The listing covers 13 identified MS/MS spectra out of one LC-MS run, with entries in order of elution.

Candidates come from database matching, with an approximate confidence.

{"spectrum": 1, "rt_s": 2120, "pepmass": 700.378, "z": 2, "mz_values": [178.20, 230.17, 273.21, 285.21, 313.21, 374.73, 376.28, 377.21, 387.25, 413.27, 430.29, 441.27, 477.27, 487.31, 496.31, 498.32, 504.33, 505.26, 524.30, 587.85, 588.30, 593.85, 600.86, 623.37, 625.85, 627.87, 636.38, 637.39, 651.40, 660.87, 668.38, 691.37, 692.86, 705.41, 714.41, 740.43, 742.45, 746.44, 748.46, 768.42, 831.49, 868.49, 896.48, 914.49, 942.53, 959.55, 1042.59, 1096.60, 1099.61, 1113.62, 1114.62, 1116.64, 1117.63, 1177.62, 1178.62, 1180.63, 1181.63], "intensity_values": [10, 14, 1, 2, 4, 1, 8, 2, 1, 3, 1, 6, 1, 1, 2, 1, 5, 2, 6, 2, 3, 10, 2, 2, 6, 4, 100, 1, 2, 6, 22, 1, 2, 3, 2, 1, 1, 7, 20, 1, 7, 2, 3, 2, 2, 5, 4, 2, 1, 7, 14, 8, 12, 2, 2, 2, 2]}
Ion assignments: 376.28 [y1+ +K[TMT6plex]], 504.33 [y2+ +Q], 651.40 [y3+ +F], 748.46 [y4+ +P], 374.73 [y4++], 377.21 [b1+ +[TMT6plex]-M[Oxidation]], 505.26 [b2+ +Q], 487.31 [y2-NH3+], 831.49 [y5-CH4SO+], 959.55 [y6-CH4SO+], 441.27 [b2-CH4SO+], 588.30 [b3-CH4SO+], 477.27 [a2+], 668.38 [precursor-CH4SO++], 691.37 [precursor-H2O++], 230.17 [tag ion]
Best candidate: [TMT6plex]-M[Oxidation]QM[Oxidation]PFQK[TMT6plex] [0.90]

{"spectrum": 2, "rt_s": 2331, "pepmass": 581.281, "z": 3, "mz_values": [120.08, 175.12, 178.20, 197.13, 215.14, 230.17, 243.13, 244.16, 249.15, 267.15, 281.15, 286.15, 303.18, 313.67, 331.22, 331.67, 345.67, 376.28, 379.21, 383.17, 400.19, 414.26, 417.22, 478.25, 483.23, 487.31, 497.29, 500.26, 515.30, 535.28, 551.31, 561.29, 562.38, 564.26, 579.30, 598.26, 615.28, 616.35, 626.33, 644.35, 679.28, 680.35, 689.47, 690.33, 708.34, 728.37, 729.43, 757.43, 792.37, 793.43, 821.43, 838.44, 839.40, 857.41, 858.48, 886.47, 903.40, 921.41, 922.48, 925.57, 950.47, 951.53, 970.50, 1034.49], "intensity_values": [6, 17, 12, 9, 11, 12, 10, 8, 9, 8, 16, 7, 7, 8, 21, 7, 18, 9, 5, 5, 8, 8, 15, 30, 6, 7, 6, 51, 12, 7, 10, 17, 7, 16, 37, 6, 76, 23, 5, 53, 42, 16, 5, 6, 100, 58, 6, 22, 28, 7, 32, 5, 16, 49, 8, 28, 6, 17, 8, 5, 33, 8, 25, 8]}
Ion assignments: 175.12 [y1+ +R], 303.18 [y2+ +Q], 417.22 [y3+ +N], 564.26 [y4+ +M[Oxidation]], 679.28 [y5+ +D], 792.37 [y6+ +I], 921.41 [y7+ +E], 1034.49 [y8+ +L], 331.22 [b1+ +[TMT6plex]-T], 478.25 [b2+ +M[Oxidation]], 579.30 [b3+ +T], 708.34 [b4+ +E], 821.43 [b5+ +L], 950.47 [b6+ +E], 286.15 [y2-NH3+], 400.19 [y3-NH3+], 500.26 [y4-CH4SO+], 615.28 [y5-CH4SO+], 728.37 [y6-CH4SO+], 857.41 [y7-CH4SO+], 903.40 [y7-H2O+], 970.50 [y8-CH4SO+], 414.26 [b2-CH4SO+], 515.30 [b3-CH4SO+], 561.29 [b3-H2O+], 644.35 [b4-CH4SO+], 690.33 [b4-H2O+], 757.43 [b5-CH4SO+], 886.47 [b6-CH4SO+], 551.31 [a3+], 680.35 [a4+], 793.43 [a5+], 922.48 [a6+], 230.17 [tag ion]
Best candidate: [TMT6plex]-TM[Oxidation]TELEIDM[Oxidation]NQR [0.99]

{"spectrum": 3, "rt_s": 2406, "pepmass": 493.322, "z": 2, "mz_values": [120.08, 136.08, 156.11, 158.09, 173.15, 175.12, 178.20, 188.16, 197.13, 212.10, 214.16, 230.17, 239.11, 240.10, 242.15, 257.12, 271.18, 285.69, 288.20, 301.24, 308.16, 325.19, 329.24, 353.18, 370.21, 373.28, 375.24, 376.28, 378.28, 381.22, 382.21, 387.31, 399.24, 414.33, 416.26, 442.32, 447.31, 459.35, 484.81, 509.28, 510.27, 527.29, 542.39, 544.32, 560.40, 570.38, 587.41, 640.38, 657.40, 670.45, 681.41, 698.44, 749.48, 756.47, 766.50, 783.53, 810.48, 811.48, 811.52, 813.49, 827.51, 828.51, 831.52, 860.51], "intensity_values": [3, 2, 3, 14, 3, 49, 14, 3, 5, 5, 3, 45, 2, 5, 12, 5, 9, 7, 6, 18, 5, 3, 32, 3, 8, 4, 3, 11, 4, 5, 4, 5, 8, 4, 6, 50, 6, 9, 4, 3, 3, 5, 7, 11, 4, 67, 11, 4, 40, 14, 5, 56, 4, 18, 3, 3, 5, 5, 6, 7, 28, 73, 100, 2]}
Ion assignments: 175.12 [y1+ +R], 288.20 [y2+ +L], 416.26 [y3+ +Q], 544.32 [y5+ +AG], 657.40 [y6+ +L], 329.24 [b1+ +[TMT6plex]-V], 442.32 [b2+ +L], 570.38 [b4+ +AG], 698.44 [b5+ +Q], 811.52 [b6+ +L], 158.09 [y1-NH3+], 271.18 [y2-NH3+], 399.24 [y3-NH3+], 527.29 [y5-NH3+], 640.38 [y6-NH3+], 681.41 [b5-NH3+], 301.24 [a1+], 414.33 [a2+], 542.39 [a4+], 670.45 [a5+], 783.53 [a6+], 484.81 [precursor-NH3++], 214.16 [internal QL-CO], 242.15 [internal QL], 257.12 [internal AGQ], 370.21 [internal LAGQ], 230.17 [tag ion]
Best candidate: [TMT6plex]-VLAGQLR [0.90]

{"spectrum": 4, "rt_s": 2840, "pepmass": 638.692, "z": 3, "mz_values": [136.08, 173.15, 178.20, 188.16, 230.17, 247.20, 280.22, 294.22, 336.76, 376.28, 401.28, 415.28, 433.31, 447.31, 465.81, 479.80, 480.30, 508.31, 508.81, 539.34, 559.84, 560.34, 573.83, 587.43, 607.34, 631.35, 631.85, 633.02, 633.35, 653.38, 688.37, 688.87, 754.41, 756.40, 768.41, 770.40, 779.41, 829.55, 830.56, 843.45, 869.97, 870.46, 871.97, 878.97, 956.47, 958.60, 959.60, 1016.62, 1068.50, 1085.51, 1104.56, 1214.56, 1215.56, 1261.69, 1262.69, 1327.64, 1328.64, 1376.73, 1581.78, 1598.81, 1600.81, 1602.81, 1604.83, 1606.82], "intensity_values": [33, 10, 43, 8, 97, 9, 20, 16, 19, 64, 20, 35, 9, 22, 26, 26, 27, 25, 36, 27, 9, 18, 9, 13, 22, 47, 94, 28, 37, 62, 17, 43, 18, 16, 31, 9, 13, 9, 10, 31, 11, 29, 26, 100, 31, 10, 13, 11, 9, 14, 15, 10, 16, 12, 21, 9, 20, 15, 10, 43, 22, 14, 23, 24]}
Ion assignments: 376.28 [y1+ +K[TMT6plex]], 539.34 [y2+ +Y], 653.38 [y3+ +N], 768.41 [y4+ +D], 956.47 [y6+ +GM], 1085.51 [y7+ +E], 1214.56 [y8+ +E], 1327.64 [y9+ +L], 587.43 [b1+ +[TMT6plex]-K[TMT6plex]], 294.22 [b1++], 829.55 [b3+ +LE], 415.28 [b3++], 958.60 [b4+ +E], 479.80 [b4++], 508.31 [b5++ +G], 573.83 [b6++ +M], 1261.69 [b7+ +D], 631.35 [b7++], 688.37 [b8++ +N], 633.02 [precursor-NH3+++], 136.08 [imm. Y], 230.17 [tag ion], 480.30 [b4++ iso1], 959.60 [b4+ iso1]
Best candidate: [TMT6plex]-K[TMT6plex]LEEGMDNYK[TMT6plex] [0.99]

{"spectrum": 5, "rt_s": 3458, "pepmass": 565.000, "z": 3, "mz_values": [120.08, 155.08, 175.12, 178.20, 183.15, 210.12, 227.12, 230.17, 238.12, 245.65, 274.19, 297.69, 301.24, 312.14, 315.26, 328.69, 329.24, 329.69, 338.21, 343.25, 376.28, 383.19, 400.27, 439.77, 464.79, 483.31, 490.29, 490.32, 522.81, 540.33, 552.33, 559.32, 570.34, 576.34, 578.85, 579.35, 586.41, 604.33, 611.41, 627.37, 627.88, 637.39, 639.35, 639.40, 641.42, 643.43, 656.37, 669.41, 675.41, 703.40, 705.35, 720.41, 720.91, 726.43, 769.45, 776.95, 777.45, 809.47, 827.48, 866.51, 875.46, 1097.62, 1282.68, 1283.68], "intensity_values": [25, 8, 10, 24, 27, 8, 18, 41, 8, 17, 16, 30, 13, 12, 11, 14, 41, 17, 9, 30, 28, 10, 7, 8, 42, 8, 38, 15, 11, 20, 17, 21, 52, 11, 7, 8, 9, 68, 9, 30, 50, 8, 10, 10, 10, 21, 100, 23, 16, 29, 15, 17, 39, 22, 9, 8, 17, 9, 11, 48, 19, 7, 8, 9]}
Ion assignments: 175.12 [y1+ +R], 274.19 [y2+ +V], 559.32 [y5+ +GVE], 656.37 [y6+ +P], 328.69 [y6++], 769.45 [y7+ +L], 866.51 [y8+ +P], 329.24 [b1+ +[TMT6plex]-V], 483.31 [b3+ +PG], 570.34 [b4+ +S], 669.41 [b5+ +V], 726.43 [b6+ +G], 827.48 [b7+ +T], 639.35 [y6-NH3+], 552.33 [b4-H2O+], 809.47 [b7-H2O+], 301.24 [a1+], 641.42 [a5+], 383.19 [internal PGVE], 230.17 [tag ion]
Best candidate: [TMT6plex]-VPGSVGTPLPGVEVR [0.99]
Likely co-fragmented peptide: [TMT6plex]-IM[Oxidation]NVIGEPIDERGPIK[TMT6plex] (4+, m/z 564.58): 376.28 [y1+], 490.29 [b2+], 586.41 [y3+], 604.33 [b3+], 643.43 [y4+], 703.40 [b4+]

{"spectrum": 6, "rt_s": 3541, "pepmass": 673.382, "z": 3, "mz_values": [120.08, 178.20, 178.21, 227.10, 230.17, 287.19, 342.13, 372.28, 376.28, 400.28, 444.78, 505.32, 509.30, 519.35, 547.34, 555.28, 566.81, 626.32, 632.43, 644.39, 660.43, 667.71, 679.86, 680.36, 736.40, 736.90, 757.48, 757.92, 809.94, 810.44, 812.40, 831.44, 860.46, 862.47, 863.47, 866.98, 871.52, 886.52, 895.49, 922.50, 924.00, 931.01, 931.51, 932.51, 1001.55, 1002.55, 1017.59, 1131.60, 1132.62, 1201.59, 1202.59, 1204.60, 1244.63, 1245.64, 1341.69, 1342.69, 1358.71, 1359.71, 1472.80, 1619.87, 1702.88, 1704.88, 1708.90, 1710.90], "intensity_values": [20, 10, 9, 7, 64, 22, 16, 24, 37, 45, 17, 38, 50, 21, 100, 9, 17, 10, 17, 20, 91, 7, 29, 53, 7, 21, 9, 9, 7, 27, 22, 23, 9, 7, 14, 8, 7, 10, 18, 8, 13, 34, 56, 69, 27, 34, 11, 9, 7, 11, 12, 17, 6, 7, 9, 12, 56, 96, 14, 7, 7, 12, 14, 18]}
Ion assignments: 376.28 [y1+ +K[TMT6plex]], 505.32 [y2+ +E], 444.78 [y5++ +NLR], 1017.59 [y6+ +E], 509.30 [y6++], 1132.62 [y7+ +D], 566.81 [y7++], 1358.71 [y9+ +PE], 679.86 [y9++], 736.40 [y10++ +L], 809.94 [y11++ +F], 287.19 [b1+ +[TMT6plex]-G], 400.28 [b2+ +L], 547.34 [b3+ +F], 660.43 [b4+ +L], 757.48 [b5+ +P], 886.52 [b6+ +E], 1001.55 [b7+ +D], 1244.63 [b9+ +EN], 644.39 [y3-NH3+], 871.52 [y5-NH3+], 1341.69 [y9-NH3+], 372.28 [a2+], 519.35 [a3+], 632.43 [a4+], 227.10 [internal PE], 342.13 [internal PED], 120.08 [imm. F], 230.17 [tag ion], 1002.55 [b7+ iso1], 1245.64 [b9+ iso1], 1342.69 [y9-NH3+ iso1]
Best candidate: [TMT6plex]-GLFLPEDENLREK[TMT6plex] [0.99]

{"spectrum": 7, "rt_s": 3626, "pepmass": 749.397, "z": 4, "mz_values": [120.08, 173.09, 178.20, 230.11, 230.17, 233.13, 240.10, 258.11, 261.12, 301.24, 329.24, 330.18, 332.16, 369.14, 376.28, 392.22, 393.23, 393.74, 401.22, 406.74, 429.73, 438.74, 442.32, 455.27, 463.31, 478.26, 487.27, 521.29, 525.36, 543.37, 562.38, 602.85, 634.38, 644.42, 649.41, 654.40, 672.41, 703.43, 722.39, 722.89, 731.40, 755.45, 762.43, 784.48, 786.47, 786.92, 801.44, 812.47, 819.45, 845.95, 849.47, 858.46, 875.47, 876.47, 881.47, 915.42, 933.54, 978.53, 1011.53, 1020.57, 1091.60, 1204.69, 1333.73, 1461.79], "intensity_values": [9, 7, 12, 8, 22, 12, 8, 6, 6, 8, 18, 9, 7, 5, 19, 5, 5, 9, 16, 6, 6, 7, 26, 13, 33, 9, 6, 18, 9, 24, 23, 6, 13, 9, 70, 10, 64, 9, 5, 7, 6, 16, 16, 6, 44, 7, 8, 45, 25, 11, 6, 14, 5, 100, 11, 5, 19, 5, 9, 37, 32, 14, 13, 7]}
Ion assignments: 376.28 [y1+ +K[TMT6plex]], 463.31 [y2+ +S], 562.38 [y3+ +V], 649.41 [y4+ +S], 786.47 [y5+ +H], 393.74 [y5++], 933.54 [y6+ +F], 1020.57 [y7+ +S], 1091.60 [y8+ +A], 1204.69 [y9+ +L], 602.85 [y9++], 1333.73 [y10+ +E], 1461.79 [y11+ +Q], 731.40 [y11++], 845.95 [y13++ +TQ], 881.47 [y14++ +A], 1011.53 [y16++ +PY], 329.24 [b1+ +[TMT6plex]-V], 442.32 [b2+ +L], 543.37 [b3+ +T], 672.41 [b4+ +E], 819.45 [b5+ +M[Oxidation]], 876.47 [b6+ +G], 722.39 [y11-H2O++], 722.89 [y11-NH3++], 786.92 [y12-NH3++], 525.36 [b3-H2O+], 654.40 [b4-H2O+], 755.45 [b5-CH4SO+], 801.44 [b5-H2O+], 812.47 [b6-CH4SO+], 858.46 [b6-H2O+], 301.24 [a1+], 644.42 [a4+], 173.09 [internal AT], 230.11 [internal TQ], 233.13 [internal PY-CO], 240.10 [internal QE-H2O], 258.11 [internal QE], 261.12 [internal PY], 332.16 [internal PYA], 120.08 [imm. F], 230.17 [tag ion]
Best candidate: [TMT6plex]-VLTEM[Oxidation]GPPYATQQELASFHSVSK[TMT6plex] [0.99]

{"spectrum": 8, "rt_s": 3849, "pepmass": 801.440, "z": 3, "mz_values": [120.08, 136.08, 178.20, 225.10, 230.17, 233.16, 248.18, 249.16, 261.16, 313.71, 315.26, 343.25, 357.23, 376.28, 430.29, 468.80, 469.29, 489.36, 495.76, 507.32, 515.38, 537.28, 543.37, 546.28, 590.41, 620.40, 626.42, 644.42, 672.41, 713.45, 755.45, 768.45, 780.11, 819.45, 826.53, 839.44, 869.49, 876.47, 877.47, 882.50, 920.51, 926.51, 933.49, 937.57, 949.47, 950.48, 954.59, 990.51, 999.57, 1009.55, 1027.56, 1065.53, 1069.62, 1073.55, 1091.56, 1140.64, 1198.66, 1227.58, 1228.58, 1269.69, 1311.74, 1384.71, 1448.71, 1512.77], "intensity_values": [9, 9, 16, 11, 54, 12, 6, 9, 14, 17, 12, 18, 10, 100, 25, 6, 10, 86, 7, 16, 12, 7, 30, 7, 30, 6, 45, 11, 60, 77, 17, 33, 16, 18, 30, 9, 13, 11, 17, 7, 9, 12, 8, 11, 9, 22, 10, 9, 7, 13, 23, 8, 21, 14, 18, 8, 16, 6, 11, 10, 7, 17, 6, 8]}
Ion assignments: 376.28 [y1+ +K[TMT6plex]], 489.36 [y2+ +L], 626.42 [y3+ +H], 313.71 [y3++], 713.45 [y4+ +S], 357.23 [y4++], 826.53 [y5+ +L], 954.59 [y6+ +Q], 1069.62 [y7+ +D], 1198.66 [y8+ +E], 1311.74 [y9+ +L], 343.25 [b1+ +[TMT6plex]-I], 430.29 [b2+ +S], 543.37 [b3+ +I], 672.41 [b4+ +E], 819.45 [b5+ +M[Oxidation]], 933.49 [b6+ +N], 990.51 [b7+ +G], 1091.56 [b8+ +T], 1448.71 [b11+ +LED], 937.57 [y6-NH3+], 468.80 [y6-H2O++], 469.29 [y6-NH3++], 755.45 [b5-CH4SO+], 869.49 [b6-CH4SO+], 926.51 [b7-CH4SO+], 1027.56 [b8-CH4SO+], 1073.55 [b8-H2O+], 1140.64 [b9-CH4SO+], 1269.69 [b10-CH4SO+], 1384.71 [b11-CH4SO+], 1512.77 [b12-CH4SO+], 315.26 [a1+], 515.38 [a3+], 644.42 [a4+], 780.11 [precursor-CH4SO+++], 225.10 [internal SH], 230.17 [tag ion]
Best candidate: [TMT6plex]-ISIEM[Oxidation]NGTLEDQLSHLK[TMT6plex] [0.99]

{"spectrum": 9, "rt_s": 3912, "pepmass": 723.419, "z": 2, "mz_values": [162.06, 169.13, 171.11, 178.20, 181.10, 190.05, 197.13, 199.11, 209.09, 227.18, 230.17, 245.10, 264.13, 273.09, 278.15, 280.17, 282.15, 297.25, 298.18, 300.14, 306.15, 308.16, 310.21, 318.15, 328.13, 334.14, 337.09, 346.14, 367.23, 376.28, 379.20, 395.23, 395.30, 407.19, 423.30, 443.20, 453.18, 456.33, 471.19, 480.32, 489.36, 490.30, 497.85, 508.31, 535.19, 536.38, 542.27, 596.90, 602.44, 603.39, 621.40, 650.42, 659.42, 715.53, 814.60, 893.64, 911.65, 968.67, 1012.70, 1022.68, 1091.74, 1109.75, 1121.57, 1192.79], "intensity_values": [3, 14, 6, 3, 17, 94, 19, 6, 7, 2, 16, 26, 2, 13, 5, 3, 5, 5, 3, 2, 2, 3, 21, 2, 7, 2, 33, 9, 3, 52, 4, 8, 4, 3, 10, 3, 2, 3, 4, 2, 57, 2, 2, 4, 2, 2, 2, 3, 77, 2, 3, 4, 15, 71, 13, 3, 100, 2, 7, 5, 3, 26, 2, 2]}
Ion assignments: 376.28 [y1+ +K[TMT6plex]], 489.36 [y2+ +L], 602.44 [y3+ +L], 715.53 [y4+ +I], 814.60 [y5+ +V], 911.65 [y6+ +P], 456.33 [y6++], 1012.70 [y7+ +T], 1109.75 [y8+ +P], 190.05 [b1+ +[Acetyl]-M[Oxidation]], 337.09 [b2+ +M[Oxidation]], 535.19 [b4+ +PT], 497.85 [y7-H2O++], 1091.74 [y8-H2O+], 1192.79 [y9-CH4SO+], 273.09 [b2-CH4SO+], 471.19 [b4-CH4SO+], 162.06 [a1+], 169.13 [internal PV-CO], 171.11 [internal PT-CO], 181.10 [internal PT-H2O], 197.13 [internal PV], 199.11 [internal PT], 227.18 [internal IL], 245.10 [internal M[Oxidation]P], 280.17 [internal TPV-H2O], 298.18 [internal TPV], 310.21 [internal PVI], 328.13 [internal M[Oxidation]PT-H2O], 346.14 [internal M[Oxidation]PT], 395.23 [internal PTPV], 423.30 [internal PVIL], 443.20 [internal M[Oxidation]PTP], 508.31 [internal PTPVI], 536.38 [internal PVILL], 621.40 [internal PTPVIL], 230.17 [tag ion]
Best candidate: [Acetyl]-M[Oxidation]M[Oxidation]PTPVILLK[TMT6plex] [0.99]

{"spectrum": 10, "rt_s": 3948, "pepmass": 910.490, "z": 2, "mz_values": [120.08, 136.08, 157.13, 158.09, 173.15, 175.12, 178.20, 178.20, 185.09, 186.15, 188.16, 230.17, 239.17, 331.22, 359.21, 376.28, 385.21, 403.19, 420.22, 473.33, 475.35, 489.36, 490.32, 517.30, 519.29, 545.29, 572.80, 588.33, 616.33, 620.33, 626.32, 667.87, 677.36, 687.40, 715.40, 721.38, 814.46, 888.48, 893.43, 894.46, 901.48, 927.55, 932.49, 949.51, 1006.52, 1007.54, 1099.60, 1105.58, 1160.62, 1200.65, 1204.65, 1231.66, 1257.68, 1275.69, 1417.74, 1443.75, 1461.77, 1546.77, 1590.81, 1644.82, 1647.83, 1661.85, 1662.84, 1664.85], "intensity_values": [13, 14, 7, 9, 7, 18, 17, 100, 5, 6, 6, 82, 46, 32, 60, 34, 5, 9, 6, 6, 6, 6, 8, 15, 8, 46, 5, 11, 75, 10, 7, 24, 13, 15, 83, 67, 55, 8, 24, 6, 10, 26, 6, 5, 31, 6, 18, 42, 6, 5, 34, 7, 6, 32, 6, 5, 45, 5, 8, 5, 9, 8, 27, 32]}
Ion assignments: 175.12 [y1+ +R], 420.22 [y4+ +TSG], 519.29 [y5+ +V], 620.33 [y6+ +T], 721.38 [y7+ +T], 893.43 [y9+ +GD], 1006.52 [y10+ +L], 1105.58 [y11+ +V], 1204.65 [y12+ +V], 1275.69 [y13+ +A], 1461.77 [y14+ +W], 359.21 [b1+ +[TMT6plex]-E], 545.29 [b2+ +W], 616.33 [b3+ +A], 715.40 [b4+ +V], 814.46 [b5+ +V], 927.55 [b6+ +L], 1099.60 [b8+ +GD], 1200.65 [b9+ +T], 158.09 [y1-NH3+], 403.19 [y4-NH3+], 1257.68 [y13-H2O+], 1443.75 [y14-H2O+], 331.22 [a1+], 517.30 [a2+], 588.33 [a3+], 687.40 [a4+], 901.48 [precursor-H2O++], 385.21 [internal VLGD], 230.17 [tag ion]
Best candidate: [TMT6plex]-EWAVVLGDTTVTSGR [0.99]

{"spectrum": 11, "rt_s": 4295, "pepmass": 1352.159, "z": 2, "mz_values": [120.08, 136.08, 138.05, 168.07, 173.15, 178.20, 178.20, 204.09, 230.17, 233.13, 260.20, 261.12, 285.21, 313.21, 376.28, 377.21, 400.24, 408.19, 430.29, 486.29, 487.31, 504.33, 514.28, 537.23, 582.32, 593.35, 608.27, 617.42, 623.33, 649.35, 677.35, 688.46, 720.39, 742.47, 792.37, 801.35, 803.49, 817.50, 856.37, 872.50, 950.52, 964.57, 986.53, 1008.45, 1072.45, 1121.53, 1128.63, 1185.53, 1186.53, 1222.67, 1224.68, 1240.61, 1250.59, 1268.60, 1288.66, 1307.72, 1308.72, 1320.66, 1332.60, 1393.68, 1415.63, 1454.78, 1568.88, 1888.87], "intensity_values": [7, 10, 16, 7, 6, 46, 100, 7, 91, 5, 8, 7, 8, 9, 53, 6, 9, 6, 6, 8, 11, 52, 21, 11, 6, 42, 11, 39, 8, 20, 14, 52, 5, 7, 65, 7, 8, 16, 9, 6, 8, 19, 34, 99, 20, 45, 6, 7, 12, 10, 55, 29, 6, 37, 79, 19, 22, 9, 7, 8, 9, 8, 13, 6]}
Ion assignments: 376.28 [y1+ +K[TMT6plex]], 504.33 [y2+ +Q], 617.42 [y3+ +I], 688.46 [y4+ +A], 817.50 [y5+ +E], 964.57 [y6+ +F], 1224.68 [y8+ +PY], 377.21 [b1+ +[TMT6plex]-M[Oxidation]], 856.37 [b5+], 1072.45 [b7+ +TD], 1185.53 [b8+ +L], 1332.60 [b9+ +F], 487.31 [y2-NH3+], 1307.72 [y9-CH4SO+], 1454.78 [y10-CH4SO+], 400.24 [b2-CH4SO+], 514.28 [b3-CH4SO+], 677.35 [b4-CH4SO+], 792.37 [b5-CH4SO+], 1008.45 [b7-CH4SO+], 1121.53 [b8-CH4SO+], 1268.60 [b9-CH4SO+], 1415.63 [b10-CH4SO+], 408.19 [internal LFM[Oxidation]], 537.23 [internal PYFE], 608.27 [internal PYFEA], 120.08 [imm. F], 136.08 [imm. Y], 230.17 [tag ion], 1308.72 [y9-CH4SO+ iso1]
Best candidate: [TMT6plex]-M[Oxidation]SNYDTDLFM[Oxidation]PYFEAIQK[TMT6plex] [0.99]

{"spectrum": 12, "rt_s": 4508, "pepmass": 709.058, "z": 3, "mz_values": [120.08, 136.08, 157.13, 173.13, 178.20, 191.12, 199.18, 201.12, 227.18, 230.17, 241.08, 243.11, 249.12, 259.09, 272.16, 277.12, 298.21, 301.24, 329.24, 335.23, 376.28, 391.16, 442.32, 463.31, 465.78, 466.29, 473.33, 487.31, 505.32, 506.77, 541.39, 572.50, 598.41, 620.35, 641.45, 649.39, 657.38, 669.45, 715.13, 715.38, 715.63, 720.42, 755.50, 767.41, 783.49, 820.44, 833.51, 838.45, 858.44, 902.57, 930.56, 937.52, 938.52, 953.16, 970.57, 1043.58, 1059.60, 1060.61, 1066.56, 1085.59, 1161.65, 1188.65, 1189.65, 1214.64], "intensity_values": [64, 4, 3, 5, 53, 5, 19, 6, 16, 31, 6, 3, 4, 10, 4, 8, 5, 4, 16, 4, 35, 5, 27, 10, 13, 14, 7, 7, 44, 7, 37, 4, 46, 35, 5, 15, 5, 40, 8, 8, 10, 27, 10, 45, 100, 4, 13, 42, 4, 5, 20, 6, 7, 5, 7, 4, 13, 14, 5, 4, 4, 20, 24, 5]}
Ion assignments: 376.28 [y1+ +K[TMT6plex]], 505.32 [y2+ +E], 620.35 [y3+ +D], 767.41 [y4+ +F], 838.45 [y5+ +A], 937.52 [y6+ +V], 1066.56 [y7+ +E], 329.24 [b1+ +[TMT6plex]-V], 442.32 [b2+ +L], 541.39 [b3+ +V], 598.41 [b4+ +G], 669.45 [b5+ +A], 783.49 [b6+ +N], 930.56 [b7+ +F], 1059.60 [b8+ +E], 1188.65 [b9+ +E], 487.31 [y2-H2O+], 820.44 [y5-H2O+], 301.24 [a1+], 641.45 [a5+], 755.50 [a6+], 902.57 [a7+], 241.08 [internal EE-H2O], 243.11 [internal GAN], 249.12 [internal FE-CO], 259.09 [internal EE], 277.12 [internal FE], 391.16 [internal NFE], 120.08 [imm. F], 230.17 [tag ion], 1060.61 [b8+ iso1], 1189.65 [b9+ iso1]
Best candidate: [TMT6plex]-VLVGANFEEVAFDEK[TMT6plex] [0.99]

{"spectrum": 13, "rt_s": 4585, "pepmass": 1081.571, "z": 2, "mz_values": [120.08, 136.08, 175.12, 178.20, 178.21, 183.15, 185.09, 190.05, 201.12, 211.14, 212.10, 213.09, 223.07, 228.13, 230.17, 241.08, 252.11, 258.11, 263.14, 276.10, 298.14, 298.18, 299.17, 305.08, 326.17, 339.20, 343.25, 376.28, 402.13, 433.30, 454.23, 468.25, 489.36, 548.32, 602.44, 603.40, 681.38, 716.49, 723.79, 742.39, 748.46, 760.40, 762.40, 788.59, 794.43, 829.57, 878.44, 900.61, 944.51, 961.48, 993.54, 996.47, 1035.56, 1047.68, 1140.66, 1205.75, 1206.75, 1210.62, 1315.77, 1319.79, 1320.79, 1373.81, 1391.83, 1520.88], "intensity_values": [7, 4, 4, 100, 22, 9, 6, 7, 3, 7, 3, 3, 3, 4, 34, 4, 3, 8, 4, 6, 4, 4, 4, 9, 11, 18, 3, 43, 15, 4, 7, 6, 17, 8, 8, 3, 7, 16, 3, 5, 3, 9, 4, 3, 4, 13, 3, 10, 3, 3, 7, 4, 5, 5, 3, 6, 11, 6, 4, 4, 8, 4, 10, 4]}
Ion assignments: 376.28 [y1+ +K[TMT6plex]], 489.36 [y2+ +L], 602.44 [y3+ +L], 716.49 [y4+ +N], 829.57 [y5+ +L], 900.61 [y6+ +A], 1047.68 [y7+ +F], 1205.75 [y9+ +GT], 1319.79 [y10+ +N], 190.05 [b1+ +[Acetyl]-M[Oxidation]], 305.08 [b2+ +D], 402.13 [b3+ +P], 241.08 [b2-CH4SO+], 299.17 [internal ALN], 326.17 [internal DPL], 339.20 [internal PLQ], 454.23 [internal DPLQ], 468.25 [internal PLQE], 120.08 [imm. F], 230.17 [tag ion]
Best candidate: [Acetyl]-M[Oxidation]DPLQEANGTFALNLLK[TMT6plex] [0.99]

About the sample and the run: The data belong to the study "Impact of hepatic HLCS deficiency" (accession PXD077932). The sample derives from Mus musculus. Protease for the digest: trypsin. MS/MS on Orbitrap Fusion Lumos, fragmentation by HCD.